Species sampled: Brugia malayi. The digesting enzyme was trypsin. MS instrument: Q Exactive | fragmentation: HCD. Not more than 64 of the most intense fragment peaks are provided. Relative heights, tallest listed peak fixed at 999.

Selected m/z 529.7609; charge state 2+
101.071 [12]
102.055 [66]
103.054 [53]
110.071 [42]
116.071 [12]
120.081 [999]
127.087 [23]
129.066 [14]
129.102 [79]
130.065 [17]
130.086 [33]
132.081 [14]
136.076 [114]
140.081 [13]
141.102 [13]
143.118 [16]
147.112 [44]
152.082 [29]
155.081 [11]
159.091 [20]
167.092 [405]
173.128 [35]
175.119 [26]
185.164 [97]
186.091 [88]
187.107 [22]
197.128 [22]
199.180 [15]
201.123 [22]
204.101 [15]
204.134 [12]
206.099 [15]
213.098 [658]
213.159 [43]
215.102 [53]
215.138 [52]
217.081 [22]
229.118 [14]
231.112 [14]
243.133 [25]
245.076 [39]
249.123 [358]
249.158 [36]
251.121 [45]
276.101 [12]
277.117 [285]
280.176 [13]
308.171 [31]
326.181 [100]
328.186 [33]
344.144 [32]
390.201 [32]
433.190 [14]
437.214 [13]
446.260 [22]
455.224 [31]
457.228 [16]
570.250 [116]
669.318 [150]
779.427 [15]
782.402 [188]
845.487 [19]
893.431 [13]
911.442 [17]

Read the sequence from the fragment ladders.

Precursor at m/z 529.7609 and 2+, hence neutral mass 1057.507 Da.

The y-ion series, read from the C-terminus, with a start of 19.018 (water plus a proton):
y1 213.098: +194.080 = H(+57.02)
y2 326.181: +113.083 = L/I
y3 455.224: +129.043 = E
y4 570.250: +115.026 = D
y5 669.318: +99.068 = V
y6 782.402: +113.084 = L/I
y7 911.442: +129.040 = E
Gap between the last y ion and the whole peptide (MH+): 147.07 = F

Take a proton (1.007) as the start and read the b series from the N-terminus:
b2 277.117: +276.110 = maybe E + F; order not shown
b3 390.201: +113.084 = L/I

The assignment is FEIVDELH[+57.0215], and calculation gives its mass as 1057.508 Da. The ladders do not distinguish L from I.

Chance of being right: 0.90
Annotated peaks: immonium E (102.055), immonium H (110.071), immonium F (120.081), int. IV-28 (185.164), int. VD-28 (187.107), y1 (213.098), int. IV (213.159), int. VD (215.102), int. EI-28 (215.138), int. DE-28 (217.081), int. EI (243.133), int. DE (245.076), a2 (249.123), b2 (277.117), y2-18 (308.171), y2 (326.181), int. IVD (328.186), int. VDE (344.144), b3 (390.201), y3-18 (437.214), y3 (455.224), int. EIVD (457.228), y4 (570.250), y5 (669.318), y6 (782.402), y7-18 (893.431), y7 (911.442)